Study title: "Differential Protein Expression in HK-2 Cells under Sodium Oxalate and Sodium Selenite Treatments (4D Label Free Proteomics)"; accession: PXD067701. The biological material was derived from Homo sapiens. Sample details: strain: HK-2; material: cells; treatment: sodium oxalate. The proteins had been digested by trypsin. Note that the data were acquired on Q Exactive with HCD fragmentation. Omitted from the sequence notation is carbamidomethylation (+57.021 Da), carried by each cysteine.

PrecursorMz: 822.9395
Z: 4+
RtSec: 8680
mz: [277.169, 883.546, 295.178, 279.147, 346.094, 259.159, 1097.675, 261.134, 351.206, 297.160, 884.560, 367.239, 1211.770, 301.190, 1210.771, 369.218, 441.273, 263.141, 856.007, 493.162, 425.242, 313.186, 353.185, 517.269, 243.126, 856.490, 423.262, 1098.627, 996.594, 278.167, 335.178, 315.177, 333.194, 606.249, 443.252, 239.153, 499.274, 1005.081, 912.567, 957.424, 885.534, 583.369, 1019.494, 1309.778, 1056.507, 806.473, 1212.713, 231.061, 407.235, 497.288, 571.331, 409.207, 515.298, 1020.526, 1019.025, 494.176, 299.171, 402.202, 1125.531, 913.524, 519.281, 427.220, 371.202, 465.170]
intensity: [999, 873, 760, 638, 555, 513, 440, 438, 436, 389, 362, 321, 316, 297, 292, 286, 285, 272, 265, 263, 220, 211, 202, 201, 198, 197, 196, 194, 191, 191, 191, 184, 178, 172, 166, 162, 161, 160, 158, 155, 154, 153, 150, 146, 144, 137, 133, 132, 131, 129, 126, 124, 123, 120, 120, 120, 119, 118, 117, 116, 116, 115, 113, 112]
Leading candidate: DDDFLGGAECSLGQIVSSQVLTLPLMLKPGK - probable
Modified residues: only the fixed ones; Formula: C144H238N36O47S2; Matched intensity: 29%; Backbone bonds with an ion: 12 of 30; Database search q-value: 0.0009; From protein: Copine-1 (CPNE1, Q99829); Location: 90-120; Organism: Homo sapiens; Observed mass: 3287.729 Da
Matched peaks:
| m/z | ion |
|---|---|
| 883.546 | y8 |
| 346.094 | b3 |
| 1097.675 | y10 |
| 1211.770 | y11 M+1 |
| 301.190 | y3 |
| 1210.771 | y11 |
| 856.007 | y16++ |
| 493.162 | b4 |
| 996.594 | y19-NH3++ |
| 606.249 | b5 |
| 1005.081 | y19++ |
| 912.567 | y17++ |
| 583.369 | internal PLMLK |
| 806.473 | y15++ |
| 231.061 | b2 |
| 299.171 | internal LGQ |
| 402.202 | internal VSSQ |